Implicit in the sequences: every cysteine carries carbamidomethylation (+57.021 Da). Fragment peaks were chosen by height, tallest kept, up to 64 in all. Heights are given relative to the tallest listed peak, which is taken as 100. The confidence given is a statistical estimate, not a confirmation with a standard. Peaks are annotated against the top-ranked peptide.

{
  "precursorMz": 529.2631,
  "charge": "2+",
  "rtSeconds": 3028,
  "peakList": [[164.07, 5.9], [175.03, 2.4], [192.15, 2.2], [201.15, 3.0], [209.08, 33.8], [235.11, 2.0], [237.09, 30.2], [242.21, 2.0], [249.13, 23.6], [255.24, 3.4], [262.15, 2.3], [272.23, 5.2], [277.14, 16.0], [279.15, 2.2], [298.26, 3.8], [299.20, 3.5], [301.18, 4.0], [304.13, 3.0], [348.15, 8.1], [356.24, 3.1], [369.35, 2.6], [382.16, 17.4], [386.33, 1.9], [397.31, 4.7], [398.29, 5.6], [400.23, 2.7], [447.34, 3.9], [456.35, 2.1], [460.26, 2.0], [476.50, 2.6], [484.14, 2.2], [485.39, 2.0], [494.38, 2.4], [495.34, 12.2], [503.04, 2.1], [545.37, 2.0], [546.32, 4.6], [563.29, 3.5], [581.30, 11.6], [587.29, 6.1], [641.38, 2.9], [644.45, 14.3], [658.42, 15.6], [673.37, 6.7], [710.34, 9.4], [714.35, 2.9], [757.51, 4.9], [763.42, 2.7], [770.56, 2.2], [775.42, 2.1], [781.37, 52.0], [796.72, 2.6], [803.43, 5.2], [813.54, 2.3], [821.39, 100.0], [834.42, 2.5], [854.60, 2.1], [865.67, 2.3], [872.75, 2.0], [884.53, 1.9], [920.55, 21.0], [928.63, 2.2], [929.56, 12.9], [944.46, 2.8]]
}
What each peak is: 348.15 [y4] | 495.34 [y5] | 658.42 [y6] | 821.39 [y7] | 920.55 [y8] | 237.09 [b2] | 400.23 [b3] | 563.29 [b4] | 710.34 [b5] | 641.38 [y6-NH3] | 803.43 [y7-H2O] | 382.16 [b3-H2O] | 545.37 [b4-H2O] | 209.08 [a2]
Call: HVYYFGGSK
Estimated probability: 99%
Molecular formula: C51H68N12O13
Calculated monoisotopic mass: 1056.5029 Da
Precursor mass error: +8.3 ppm
Explained intensity: 50%

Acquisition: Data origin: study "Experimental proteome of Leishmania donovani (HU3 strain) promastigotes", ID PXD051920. Organism of origin: Leishmania donovani. Conditions of this sample: strain: HU3; material: promastigote cells; time: mid-logarithmic growth phase; medium: RPMI with 10% fetal bovine serum and hemin. Digestion of the proteins employed trypsin. Tandem mass spectra were obtained on LTQ Orbitrap Velos. The fragment scans are low resolution (about ±0.5 m/z).